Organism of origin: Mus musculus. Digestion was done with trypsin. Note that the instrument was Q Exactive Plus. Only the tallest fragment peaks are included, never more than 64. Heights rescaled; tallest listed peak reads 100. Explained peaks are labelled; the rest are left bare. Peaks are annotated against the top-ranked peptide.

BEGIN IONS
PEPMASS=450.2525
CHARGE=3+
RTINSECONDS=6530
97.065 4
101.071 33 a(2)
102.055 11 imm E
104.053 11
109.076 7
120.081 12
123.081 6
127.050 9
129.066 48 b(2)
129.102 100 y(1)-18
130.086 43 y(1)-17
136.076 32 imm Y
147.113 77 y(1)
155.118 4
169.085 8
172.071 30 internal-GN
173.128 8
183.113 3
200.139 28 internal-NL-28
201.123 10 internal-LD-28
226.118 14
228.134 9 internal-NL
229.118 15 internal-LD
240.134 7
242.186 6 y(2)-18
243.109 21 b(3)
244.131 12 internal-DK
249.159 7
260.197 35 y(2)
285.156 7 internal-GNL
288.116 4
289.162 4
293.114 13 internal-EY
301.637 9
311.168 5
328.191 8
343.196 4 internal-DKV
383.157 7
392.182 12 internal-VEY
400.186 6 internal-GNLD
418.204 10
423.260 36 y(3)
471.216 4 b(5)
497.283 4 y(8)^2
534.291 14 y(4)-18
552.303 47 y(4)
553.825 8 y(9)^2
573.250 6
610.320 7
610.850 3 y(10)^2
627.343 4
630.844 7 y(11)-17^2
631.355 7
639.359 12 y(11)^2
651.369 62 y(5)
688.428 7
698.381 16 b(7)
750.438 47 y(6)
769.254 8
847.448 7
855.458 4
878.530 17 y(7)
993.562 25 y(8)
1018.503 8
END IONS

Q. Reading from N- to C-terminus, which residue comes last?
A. K (lysine).

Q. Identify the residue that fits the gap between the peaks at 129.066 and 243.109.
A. The separation is 114.043, consistent with asparagine (N) at residue mass 114.043.

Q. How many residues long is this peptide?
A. The peptide is 12 residues long.

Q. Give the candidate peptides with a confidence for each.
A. AGNLDKVVEYLK
Reliability: confident, 99%

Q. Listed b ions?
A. b2, b3, b5 and b7.

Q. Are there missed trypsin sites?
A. 1, C-terminal to K6.

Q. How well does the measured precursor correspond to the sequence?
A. The error is -3.1 ppm, given a calculated m/z of 450.2539.